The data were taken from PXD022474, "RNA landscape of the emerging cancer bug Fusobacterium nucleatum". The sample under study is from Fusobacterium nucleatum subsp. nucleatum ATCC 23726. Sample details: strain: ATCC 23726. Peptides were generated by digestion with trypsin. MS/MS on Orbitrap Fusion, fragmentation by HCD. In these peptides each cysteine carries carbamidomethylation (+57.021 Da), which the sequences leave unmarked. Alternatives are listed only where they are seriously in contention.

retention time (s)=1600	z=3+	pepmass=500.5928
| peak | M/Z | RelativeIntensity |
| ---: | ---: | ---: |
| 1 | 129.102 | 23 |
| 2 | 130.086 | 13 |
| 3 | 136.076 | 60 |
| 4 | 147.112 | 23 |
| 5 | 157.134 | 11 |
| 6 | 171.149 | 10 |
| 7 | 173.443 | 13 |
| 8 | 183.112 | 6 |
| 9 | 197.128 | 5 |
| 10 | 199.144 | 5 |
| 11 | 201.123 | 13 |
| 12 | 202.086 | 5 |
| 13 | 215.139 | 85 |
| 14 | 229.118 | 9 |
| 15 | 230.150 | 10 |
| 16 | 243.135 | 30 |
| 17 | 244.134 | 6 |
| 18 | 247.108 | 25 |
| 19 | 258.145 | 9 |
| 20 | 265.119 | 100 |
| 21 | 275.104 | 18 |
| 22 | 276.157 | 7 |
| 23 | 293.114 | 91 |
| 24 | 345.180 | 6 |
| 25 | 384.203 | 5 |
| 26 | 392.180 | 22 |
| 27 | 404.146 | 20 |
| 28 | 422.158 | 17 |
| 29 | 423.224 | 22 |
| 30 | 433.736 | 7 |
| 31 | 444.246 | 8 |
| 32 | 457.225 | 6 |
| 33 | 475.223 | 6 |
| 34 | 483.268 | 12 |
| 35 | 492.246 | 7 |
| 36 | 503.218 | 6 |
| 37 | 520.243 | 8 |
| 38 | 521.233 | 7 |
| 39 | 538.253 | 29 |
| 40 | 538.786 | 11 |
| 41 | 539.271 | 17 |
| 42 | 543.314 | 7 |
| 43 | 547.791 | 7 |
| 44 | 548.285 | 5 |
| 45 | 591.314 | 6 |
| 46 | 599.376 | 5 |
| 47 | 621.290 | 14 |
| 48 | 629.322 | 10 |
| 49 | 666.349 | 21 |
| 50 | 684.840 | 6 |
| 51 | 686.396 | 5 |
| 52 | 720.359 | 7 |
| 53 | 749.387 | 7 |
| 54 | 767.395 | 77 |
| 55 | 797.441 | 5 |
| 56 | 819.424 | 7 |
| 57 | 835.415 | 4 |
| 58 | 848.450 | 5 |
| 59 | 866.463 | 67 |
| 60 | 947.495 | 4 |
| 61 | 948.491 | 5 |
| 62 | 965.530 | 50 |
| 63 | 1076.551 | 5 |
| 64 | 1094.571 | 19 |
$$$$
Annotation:
129.102,y(1)-H2O
130.086,y(1)-NH3
136.076,immonium Y
147.112,y(1)
171.149,int VV-CO
183.112,int VT-H2O
199.144,int VV
201.123,int VT
215.139,a(2)
229.118,int EV
230.150,int TK
243.135,b(2)
258.145,y(2)-H2O
265.119,int EY-CO
275.104,int EY-H2O
276.157,y(2)
293.114,int EY
345.180,int TKD
384.203,y(6)++
392.180,int YEV
404.146,int EYE-H2O
422.158,int EYE
423.224,y(3)
433.736,y(7)++
444.246,int VTKD
483.268,y(8)++
492.246,int TKDF
520.243,y(4)-H2O
521.233,y(4)-NH3
538.253,y(4)
538.786,y(9)-H2O++
539.271,b(9)++
547.791,y(9)++
629.322,y(10)++
666.349,y(5)
684.840,y(11)-H2O++
749.387,y(6)-H2O
767.395,y(6)
848.450,y(7)-H2O
866.463,y(7)
965.530,y(8)
1076.551,y(9)-H2O
1094.571,y(9)
Interpretation: LEYEVVTKDFEK
Confidence: 0.99
Close rivals: none
Theoretical neutral mass: 1498.7555 Da; Error: +0.7 ppm; Intensity explained: 86%; Cleavages seen: 10 of 11; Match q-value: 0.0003; Source protein: Acetate kinase (ackA, D5RD19); Protein positions: 41-52; Taxon: Fusobacterium nucleatum; Measured neutral mass: 1498.757 Da; Stretches of unproven order: L1-E2